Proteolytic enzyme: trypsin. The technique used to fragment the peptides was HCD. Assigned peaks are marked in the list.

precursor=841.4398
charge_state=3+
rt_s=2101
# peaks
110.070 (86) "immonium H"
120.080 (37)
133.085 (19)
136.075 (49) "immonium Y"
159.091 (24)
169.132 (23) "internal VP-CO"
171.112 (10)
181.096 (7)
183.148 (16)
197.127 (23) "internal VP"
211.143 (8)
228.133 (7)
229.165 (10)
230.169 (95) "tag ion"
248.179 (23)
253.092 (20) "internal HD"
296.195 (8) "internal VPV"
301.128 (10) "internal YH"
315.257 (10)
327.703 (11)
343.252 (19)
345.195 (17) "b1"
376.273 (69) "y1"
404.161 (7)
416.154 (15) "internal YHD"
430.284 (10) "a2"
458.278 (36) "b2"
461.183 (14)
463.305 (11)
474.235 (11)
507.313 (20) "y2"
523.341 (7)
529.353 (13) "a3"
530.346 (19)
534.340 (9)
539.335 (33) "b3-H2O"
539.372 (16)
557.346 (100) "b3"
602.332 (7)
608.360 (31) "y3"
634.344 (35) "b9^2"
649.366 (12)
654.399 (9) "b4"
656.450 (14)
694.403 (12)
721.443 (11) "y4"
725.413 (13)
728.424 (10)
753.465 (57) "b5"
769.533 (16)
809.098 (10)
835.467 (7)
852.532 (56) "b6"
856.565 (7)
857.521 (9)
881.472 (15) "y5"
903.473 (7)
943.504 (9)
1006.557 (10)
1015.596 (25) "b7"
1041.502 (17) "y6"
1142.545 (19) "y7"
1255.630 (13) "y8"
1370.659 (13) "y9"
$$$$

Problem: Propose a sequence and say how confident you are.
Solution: (+229.16)-DLVPVVYHDLTC(+57.02)C(+57.02)LTMK(+229.16)
Estimated probability: 0.99

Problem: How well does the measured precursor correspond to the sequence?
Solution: Theoretical m/z = 841.4456, thus error = -6.8 ppm.

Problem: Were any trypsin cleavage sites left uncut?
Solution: There are none.